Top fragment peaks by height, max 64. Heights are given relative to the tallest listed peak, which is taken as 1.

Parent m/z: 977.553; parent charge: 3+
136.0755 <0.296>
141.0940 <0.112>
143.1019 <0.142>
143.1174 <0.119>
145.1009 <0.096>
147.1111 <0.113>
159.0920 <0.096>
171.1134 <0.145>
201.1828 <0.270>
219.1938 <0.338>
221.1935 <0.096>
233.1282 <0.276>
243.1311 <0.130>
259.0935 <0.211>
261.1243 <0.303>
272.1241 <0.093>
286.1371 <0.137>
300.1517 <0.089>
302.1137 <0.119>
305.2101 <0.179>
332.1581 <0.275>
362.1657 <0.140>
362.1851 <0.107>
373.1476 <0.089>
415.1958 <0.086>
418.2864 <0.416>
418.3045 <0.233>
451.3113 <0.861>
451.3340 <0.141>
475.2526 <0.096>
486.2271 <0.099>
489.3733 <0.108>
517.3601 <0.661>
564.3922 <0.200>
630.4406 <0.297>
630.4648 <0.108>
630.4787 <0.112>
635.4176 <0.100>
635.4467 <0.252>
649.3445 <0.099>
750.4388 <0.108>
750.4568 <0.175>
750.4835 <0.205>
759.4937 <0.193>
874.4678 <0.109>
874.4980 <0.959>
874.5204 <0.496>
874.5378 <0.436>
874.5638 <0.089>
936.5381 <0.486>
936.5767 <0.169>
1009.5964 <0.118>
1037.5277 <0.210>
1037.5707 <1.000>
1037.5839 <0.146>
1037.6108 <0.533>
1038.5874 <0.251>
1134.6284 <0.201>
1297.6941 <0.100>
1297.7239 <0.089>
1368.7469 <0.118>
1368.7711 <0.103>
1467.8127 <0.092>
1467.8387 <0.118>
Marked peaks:
mz,ion
136.0755,immonium Y
159.0920,immonium W
272.1241,internal VDG
286.1371,internal AVD
300.1517,internal GLE
305.2101,whole tag
332.1581,internal PYA
373.1476,internal WDA
415.1958,internal IWD
418.3045,b1
451.3113,y1
489.3733,a2
517.3601,b2
564.3922,y2
630.4406,b3
635.4467,y3
750.4568,y4
759.4937,b4
874.5204,b5
936.5381,y5
1037.5839,b6
1134.6284,b7
1297.6941,b8
1368.7469,b9
1467.8127,b10
Ranking:
  (itraq8)-LVIEDYPYAVDGLEIWDAIK(itraq8)	very high
PTMs: an iTRAQ 8-plex tag on the N-terminus and an iTRAQ 8-plex tag on K20 | Share of listed intensity explained: 42% | Bond coverage: 15 of 19 | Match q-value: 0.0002

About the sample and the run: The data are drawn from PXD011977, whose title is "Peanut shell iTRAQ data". Sample origin: Arachis hypogaea. Experimental condition: run type: fraction series; material: shell; extract: high-pH reversed-phase peptide fraction; itraq channels: mixed treatment conditions. The digesting enzyme was trypsin. Instrument = TripleTOF 5600.